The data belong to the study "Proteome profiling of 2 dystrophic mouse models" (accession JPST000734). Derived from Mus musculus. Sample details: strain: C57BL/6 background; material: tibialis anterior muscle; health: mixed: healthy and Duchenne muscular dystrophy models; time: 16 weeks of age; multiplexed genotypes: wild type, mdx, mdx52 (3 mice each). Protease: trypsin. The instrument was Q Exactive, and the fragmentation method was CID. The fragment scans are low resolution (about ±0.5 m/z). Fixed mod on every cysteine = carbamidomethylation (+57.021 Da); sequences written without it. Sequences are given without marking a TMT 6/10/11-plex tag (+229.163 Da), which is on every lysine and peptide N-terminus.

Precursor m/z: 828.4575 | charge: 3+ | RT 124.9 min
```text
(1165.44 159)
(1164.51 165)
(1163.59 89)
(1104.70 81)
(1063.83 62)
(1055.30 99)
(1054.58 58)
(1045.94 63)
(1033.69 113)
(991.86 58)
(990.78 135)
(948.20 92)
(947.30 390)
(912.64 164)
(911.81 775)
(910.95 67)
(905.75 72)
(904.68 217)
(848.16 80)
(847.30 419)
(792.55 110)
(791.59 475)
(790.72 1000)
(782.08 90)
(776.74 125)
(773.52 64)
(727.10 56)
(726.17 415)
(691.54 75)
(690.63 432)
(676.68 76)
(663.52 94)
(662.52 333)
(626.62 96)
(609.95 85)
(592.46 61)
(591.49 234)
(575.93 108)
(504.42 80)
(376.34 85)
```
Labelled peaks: y1+ = 376.34, y2+ = 504.42, b5++ = 575.93, y3+ = 591.49, y3+ isotope = 592.46, b6++ = 626.62, y4+ = 662.52, y4+ isotope = 663.52, b7++ = 690.63, b8++ = 726.17, y5-H2O+ = 773.52, b9++ = 790.72, y5+ = 791.59, y5+ isotope = 792.55, b10++ = 847.30, y6+ = 904.68, y6+ isotope = 905.75, b11++ = 911.81, b12++ = 947.30, b13++ = 990.78, y7+ = 1033.69, y14++ = 1063.83, y8+ = 1104.70
Assignment: QKYE[Methyl]ETQAELEASQK (prob. 45%); alternatively QKYEE[Methyl]TQAELEASQK (prob. 45%)
Localization is not certain.
Protein's organism: Mus musculus; Precursor neutral mass: 2482.351 Da